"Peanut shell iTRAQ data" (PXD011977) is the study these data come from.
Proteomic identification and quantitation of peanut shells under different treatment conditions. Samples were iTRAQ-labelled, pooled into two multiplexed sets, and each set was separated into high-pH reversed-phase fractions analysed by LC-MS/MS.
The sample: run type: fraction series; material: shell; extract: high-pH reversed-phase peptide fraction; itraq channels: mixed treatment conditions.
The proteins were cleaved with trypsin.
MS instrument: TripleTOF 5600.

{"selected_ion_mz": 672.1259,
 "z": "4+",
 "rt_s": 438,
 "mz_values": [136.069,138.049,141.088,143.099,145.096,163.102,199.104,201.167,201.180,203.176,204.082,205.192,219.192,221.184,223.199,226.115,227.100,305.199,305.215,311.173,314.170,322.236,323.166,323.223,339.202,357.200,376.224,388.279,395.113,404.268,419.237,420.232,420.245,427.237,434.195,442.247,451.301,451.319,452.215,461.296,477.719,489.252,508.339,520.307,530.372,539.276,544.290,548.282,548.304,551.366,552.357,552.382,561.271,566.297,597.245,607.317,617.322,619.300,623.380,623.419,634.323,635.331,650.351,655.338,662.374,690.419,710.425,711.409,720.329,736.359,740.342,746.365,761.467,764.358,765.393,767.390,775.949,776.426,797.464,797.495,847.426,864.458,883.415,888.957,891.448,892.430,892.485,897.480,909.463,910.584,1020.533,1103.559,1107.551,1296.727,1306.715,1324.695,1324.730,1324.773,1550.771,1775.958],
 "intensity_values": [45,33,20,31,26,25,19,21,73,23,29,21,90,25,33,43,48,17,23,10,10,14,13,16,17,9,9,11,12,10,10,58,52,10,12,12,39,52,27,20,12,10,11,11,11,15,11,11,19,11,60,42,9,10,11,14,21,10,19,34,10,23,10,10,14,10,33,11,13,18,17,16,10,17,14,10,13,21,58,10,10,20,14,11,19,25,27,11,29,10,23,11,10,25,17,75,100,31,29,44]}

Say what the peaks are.
451.319	y1
552.357	y2
710.425	y4
797.464	y5
420.245	b1
548.304	b2
635.331	b3
764.358	b4
892.430	b5
1324.730	b6
711.409	b7++
1775.958	b10
617.322	b3-H2O
746.365	b4-H2O
1306.715	b6-H2O
767.390	b8-NH3++
520.307	a2
339.202	int(PQL)
452.215	int(PEPQ)
305.215	cleaved tag

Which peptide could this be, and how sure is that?
#1 [+304.2054]-DQSEQK[+304.2054]PEPQLSSATK[+304.2054] (prob. 0.99)

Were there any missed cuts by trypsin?
None.

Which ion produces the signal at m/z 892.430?
The signal at m/z 892.430 corresponds to b5, namely the first 5 residues (DQSEQ), charge 1+.